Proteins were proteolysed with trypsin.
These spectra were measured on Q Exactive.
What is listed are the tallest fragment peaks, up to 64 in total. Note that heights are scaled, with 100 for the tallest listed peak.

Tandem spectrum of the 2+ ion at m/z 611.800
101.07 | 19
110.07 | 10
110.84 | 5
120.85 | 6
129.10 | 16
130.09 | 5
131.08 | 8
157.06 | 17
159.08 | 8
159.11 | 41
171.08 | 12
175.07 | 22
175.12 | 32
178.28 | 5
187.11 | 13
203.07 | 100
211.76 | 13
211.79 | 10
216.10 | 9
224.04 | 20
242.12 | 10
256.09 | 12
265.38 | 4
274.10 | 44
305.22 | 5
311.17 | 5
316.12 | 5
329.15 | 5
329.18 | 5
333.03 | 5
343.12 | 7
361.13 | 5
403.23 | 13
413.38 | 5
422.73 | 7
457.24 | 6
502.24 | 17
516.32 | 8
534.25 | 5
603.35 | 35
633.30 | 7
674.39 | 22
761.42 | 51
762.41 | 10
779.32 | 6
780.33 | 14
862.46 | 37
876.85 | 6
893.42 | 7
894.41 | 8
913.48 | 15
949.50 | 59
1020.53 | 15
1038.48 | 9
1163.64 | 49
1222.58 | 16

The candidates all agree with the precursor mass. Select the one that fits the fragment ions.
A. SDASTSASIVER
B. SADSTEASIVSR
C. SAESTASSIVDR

A

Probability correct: 99%
Annotation:
175.12 → y1
403.23 → y3
516.32 → y4
603.35 → y5
674.39 → y6
761.42 → y7
862.46 → y8
949.50 → y9
1020.53 → y10
203.07 → b2
274.10 → b3
361.13 → b4
329.18 → y6-NH3 2+
422.73 → y8-H2O 2+
256.09 → b3-H2O
343.12 → b4-H2O
175.07 → a2
131.08 → int AS-CO
159.08 → int AS